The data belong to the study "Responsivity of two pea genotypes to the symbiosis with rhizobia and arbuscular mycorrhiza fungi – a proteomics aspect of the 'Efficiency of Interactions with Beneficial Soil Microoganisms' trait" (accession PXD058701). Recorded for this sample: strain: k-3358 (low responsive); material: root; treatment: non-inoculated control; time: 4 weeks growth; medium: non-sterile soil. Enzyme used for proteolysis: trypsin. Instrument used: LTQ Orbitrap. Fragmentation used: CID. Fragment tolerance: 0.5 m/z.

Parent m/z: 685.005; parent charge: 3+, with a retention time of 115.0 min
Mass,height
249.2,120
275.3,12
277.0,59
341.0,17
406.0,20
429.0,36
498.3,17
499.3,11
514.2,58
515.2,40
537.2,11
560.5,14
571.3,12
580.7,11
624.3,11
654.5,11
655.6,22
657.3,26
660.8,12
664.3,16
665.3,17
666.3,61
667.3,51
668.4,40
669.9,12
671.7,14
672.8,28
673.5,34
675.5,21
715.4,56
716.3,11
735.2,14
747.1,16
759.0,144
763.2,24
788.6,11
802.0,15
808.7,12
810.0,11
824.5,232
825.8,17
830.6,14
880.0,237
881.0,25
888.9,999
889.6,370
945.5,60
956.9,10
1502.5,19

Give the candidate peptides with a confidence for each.
YIEMSPFSYLFDGLDKK [high]

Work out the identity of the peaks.
| m/z | ion |
|---|---|
| 675.5 | y6+ |
| 715.4 | y12++ |
| 759.0 | y13++ |
| 824.5 | y14++ |
| 888.9 | y15++ |
| 277.0 | b2+ |
| 657.3 | y6-H2O+ |
| 880.0 | y15-H2O++ |
| 249.2 | a2+ |